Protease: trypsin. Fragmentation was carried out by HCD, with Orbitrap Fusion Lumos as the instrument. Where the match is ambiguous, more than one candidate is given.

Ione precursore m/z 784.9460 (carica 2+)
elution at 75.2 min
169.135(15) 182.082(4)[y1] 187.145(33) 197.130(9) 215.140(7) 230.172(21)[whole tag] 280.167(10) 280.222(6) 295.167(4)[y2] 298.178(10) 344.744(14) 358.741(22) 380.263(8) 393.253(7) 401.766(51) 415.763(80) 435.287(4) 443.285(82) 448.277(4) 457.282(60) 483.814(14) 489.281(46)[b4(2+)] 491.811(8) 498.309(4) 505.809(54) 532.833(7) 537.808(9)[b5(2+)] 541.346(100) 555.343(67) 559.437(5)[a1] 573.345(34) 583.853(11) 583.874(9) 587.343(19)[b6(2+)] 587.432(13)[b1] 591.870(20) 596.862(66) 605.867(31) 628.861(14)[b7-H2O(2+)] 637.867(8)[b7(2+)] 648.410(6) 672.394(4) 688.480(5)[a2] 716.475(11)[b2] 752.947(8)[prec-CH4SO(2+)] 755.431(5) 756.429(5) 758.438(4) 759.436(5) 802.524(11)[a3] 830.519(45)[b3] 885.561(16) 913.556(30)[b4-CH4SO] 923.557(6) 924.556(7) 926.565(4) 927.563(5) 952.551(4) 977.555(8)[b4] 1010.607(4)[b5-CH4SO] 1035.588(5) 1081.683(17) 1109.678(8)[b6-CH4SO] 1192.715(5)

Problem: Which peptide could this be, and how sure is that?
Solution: (tmt)-K(tmt)ENM(ox)PVTIY - near certain